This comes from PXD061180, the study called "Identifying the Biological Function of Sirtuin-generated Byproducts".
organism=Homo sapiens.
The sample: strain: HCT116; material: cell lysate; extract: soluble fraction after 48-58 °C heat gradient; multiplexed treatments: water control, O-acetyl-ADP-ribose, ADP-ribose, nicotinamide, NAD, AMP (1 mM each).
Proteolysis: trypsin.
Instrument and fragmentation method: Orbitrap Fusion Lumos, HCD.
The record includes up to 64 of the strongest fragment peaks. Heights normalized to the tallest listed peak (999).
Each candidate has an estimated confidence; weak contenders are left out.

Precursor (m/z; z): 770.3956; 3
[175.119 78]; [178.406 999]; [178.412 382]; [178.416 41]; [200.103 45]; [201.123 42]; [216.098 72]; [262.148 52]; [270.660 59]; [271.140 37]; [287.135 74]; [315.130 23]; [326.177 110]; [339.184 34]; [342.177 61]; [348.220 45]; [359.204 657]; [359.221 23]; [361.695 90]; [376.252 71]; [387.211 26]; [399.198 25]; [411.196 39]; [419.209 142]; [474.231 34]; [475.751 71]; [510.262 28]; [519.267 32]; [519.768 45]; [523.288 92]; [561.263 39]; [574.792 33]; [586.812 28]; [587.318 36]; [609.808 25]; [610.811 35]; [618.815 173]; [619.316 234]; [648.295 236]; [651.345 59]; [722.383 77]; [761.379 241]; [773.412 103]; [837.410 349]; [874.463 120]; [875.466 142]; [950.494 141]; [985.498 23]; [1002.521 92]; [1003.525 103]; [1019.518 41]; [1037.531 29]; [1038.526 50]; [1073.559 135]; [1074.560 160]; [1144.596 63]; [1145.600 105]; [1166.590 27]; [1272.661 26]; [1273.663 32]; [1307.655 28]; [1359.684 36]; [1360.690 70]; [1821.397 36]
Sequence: (tmtpro)-AM(ox)QADISQAAQILSSDPSR
Confidence: 0.99
Not ruled out: none
Error: -0.2 ppm
Matched intensity: 53%
Cleavages seen: 18 of 18
Precursor neutral mass: 2308.165 Da
Residues whose order the peaks leave open: none
Ions assigned: {"y1": 175.119, "int QA": 200.103, "int IS": 201.123, "int SQ": 216.098, "y2": 262.148, "int QAA": 271.140, "int SQA": 287.135, "int QAD": 315.130, "y3-NH3": 342.177, "y3": 359.204, "b1": 376.252, "int QAAQ": 399.198, "y4": 474.231, "b2": 523.288, "y5": 561.263, "y6": 648.295, "b3": 651.345, "b4": 722.383, "y7": 761.379, "b5-CH4SO": 773.412, "b5": 837.410, "y8": 874.463, "b6": 950.494, "y9-NH3": 985.498, "y9": 1002.521, "y9+i": 1003.525, "b7-H2O": 1019.518, "b7": 1037.531, "y10": 1073.559, "y10+i": 1074.560, "y11": 1144.596, "y12": 1272.661, "y12+i": 1273.663, "b10": 1307.655, "y13": 1359.684}